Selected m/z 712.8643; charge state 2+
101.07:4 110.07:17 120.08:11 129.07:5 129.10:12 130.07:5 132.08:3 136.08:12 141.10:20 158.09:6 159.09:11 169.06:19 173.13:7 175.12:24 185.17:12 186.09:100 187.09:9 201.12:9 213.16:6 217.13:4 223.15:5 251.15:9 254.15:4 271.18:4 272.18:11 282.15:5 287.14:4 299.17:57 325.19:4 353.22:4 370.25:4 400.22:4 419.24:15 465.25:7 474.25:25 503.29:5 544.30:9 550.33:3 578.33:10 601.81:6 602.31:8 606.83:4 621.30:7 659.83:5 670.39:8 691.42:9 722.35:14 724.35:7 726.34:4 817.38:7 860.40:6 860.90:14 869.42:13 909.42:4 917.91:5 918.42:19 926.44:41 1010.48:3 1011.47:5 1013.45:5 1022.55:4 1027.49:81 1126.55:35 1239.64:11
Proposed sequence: GQLVTGFTSDMLR
ID confidence: 99%
Mods: none
Molecular formula: C61H101N17O20S
Explained intensity: 60%
Organism: Frankia alni
Observed mass: 1423.714 Da
Fragment annotation: y(1) 175.12; y(3) 419.24; y(5) 621.30; y(6) 722.35; y(7) 869.42; y(8) 926.44; y(9) 1027.49; y(10) 1126.55; y(11) 1239.64; b(2) 186.09; b(3) 299.17; y(8)-NH3 909.42; b(2)-NH3 169.06; b(3)-NH3 282.15; a(2) 158.09; a(3) 271.18; internal-VT-CO 173.13; internal-LV-CO 185.17; internal-VT 201.12; internal-LV 213.16; imm. Q 101.07; imm. F 120.08

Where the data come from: Taxon: Frankia alni ACN14a. Experimental condition: strain: ACN14a. Proteins were digested with trypsin. Data were collected on Q Exactive.